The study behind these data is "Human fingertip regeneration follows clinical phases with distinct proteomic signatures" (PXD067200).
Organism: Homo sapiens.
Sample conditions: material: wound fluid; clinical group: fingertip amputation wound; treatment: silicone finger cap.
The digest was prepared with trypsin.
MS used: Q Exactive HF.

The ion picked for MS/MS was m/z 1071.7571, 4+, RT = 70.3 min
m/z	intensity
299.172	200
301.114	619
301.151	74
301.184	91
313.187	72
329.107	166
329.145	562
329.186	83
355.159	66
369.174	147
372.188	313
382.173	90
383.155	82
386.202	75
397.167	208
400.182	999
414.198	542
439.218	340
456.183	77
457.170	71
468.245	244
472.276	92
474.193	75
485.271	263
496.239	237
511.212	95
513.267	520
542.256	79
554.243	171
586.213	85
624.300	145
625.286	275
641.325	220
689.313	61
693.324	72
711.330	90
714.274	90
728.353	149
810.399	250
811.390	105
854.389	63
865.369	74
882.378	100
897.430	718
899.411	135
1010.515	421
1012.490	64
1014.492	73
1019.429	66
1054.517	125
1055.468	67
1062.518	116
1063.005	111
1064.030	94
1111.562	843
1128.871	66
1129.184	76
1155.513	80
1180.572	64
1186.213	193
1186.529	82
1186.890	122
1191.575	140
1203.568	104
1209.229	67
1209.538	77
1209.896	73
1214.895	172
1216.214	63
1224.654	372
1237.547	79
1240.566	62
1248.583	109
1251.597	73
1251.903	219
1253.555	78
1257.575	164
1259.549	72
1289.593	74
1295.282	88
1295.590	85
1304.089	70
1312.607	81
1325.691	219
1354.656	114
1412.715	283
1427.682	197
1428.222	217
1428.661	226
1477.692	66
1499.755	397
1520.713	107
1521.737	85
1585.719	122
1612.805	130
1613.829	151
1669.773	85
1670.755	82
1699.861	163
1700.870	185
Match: VDNALQSGNSQESVTEQDSKDSTYSLSSTLTLSK(cm)ADYEK - low, 40%; none of these - low, 60%
Annotation: 299.172 (NAL internal), 301.114 (DNA internal), 301.151 (a3), 313.187 (ALQ internal), 329.145 (b3), 372.188 (a4), 382.173 (b4-H2O), 383.155 (b4-NH3), 386.202 (LQSG internal), 400.182 (b4), 414.198 (DNAL internal), 439.218 (y3), 485.271 (a5), 496.239 (b5-NH3), 513.267 (b5), 554.243 (y4), 624.300 (b6-NH3), 625.286 (y5), 641.325 (b6), 711.330 (b7-NH3), 728.353 (b7), 811.390 (y6), 882.378 (b9-NH3), 899.411 (b9), 1014.492 (y27(3+)), 1129.184 (y30(3+)), 1186.213 (y32(3+)), 1191.575 (y21(2+)), 1240.566 (y22-NH3(2+)), 1295.590 (y35(3+)), 1428.661 (prec(3+)), 1477.692 (y26(2+)), 1585.719 (y28(2+)), 1613.829 (y14), 1700.870 (y15)